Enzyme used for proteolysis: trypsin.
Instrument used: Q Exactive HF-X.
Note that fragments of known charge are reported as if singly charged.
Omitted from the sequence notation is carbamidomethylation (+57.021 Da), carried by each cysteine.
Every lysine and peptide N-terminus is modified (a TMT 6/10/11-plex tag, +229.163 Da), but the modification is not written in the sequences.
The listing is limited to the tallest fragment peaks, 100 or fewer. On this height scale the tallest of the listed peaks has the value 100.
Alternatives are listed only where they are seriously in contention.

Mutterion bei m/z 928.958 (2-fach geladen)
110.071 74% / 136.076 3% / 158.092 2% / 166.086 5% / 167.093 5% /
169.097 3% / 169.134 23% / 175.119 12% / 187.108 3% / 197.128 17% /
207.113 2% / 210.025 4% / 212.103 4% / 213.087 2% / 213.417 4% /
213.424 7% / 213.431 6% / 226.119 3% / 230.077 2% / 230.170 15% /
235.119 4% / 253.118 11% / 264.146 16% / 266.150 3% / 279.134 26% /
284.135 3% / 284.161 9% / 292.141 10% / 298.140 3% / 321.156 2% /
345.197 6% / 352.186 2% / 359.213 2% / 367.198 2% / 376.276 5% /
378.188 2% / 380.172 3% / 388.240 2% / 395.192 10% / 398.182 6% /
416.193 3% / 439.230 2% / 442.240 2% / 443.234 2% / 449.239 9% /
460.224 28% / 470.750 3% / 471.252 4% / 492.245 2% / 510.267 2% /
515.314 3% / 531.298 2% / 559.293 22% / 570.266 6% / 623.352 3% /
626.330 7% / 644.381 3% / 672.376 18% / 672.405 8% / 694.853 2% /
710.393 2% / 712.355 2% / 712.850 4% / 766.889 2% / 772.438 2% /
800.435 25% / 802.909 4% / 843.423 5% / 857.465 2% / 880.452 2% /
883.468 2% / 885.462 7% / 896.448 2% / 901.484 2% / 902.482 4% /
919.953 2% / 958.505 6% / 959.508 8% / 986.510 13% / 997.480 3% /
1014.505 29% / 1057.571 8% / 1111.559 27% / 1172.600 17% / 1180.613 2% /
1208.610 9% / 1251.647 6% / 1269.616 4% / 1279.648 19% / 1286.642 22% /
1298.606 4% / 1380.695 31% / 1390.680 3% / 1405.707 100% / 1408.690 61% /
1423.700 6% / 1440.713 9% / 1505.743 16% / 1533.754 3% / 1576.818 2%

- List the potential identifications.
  {"ERPGSEEPPAEPVSF": 0.90}

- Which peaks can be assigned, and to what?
  y1 = 166.086, tag ion = 230.170, y2 = 253.118, PPA internal = 266.150, PVS internal = 284.161, PAE internal = 298.140, y3 = 352.186, b1 = 359.213, EPPA internal = 395.192, y4 = 449.239, PPAEP internal = 492.245, b2 = 515.314, b13 2+ = 802.909, y8 = 843.423, a6 = 857.465, b6 = 885.462, prec-H2O 2+ = 919.953, a7 = 986.510, b7-NH3 = 997.480, b7 = 1014.505, b8 = 1111.559, a9 = 1180.613, b9 = 1208.610, a10 = 1251.647, b10 = 1279.648, a11 = 1380.695, b11-H2O = 1390.680, b11 = 1408.690, b12 = 1505.743

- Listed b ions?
  b1, b2, b6, b7, b8, b9, b10, b11, b12 and b13.